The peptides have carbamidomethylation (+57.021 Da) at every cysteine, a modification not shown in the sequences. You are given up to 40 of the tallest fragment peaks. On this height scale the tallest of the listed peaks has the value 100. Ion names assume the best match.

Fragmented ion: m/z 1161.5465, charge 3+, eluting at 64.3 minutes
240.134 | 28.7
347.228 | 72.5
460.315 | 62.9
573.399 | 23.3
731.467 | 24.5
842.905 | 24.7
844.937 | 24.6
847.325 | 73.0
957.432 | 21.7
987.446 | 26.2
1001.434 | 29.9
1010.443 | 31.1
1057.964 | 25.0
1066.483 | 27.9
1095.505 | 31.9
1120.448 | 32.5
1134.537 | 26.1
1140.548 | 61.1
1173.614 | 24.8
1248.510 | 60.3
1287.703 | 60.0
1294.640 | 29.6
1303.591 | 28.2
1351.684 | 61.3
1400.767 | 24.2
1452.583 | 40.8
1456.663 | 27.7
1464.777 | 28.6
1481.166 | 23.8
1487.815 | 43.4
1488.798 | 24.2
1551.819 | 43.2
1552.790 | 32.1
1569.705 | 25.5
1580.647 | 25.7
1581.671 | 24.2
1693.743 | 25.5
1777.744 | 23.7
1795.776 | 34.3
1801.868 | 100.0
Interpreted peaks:
* 347.228 = y(3) +ISK
* 460.315 = y(4) +L
* 573.399 = y(5) +L
* 731.467 = y(7) +GT
* 1351.684 = y(15)
* 1464.777 = y(16) +L
* 1551.819 = y(17) +S
* 844.937 = y(18) 2+ +H
* 847.325 = b(7)
* 1120.448 = b(9) +CL
* 1248.510 = b(10) +Q
* 1452.583 = b(12) +GF
* 1580.647 = b(13) +Q
* 1693.743 = b(14) +L
* 1066.483 = b(18) 2+
* 1487.815 = y(17)-CH4SO
* 1173.614 = y(24)-NH3 2+
* 240.134 = b(2)-H2O
* 1777.744 = b(15)-NH3
* 957.432 = b(16)-H2O 2+
* 1001.434 = b(17)-NH3 2+
* 1057.964 = b(18)-NH3 2+
Peptide call: KEAENCDCLQGFQLTHSLGGGTGSGM(+15.99)GTLLISK 90%
PTMs: oxidation on M26; Formula: C144H236N42O52S3; Calculated mass: 3481.6276 Da; Precursor error: -2.8 ppm; Bonds covered: 14 of 32; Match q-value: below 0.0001; Source protein: Tubulin beta chain (DPMN_082856, A0A9D3Y8V0); Observed mass: 3481.618 Da; Stretches of unproven order: K1-D7, C8-L9, G11-F12, G19-M26, G27-T28, I31-K33

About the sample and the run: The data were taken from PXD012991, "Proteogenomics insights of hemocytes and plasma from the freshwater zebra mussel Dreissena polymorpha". The material is from Dreissena polymorpha. Proteins run briefly into SDS-PAGE, excised as a single band, trypsin digested; peptides analysed by LC-MS/MS on a Q Exactive HF. Cleavage enzyme: trypsin.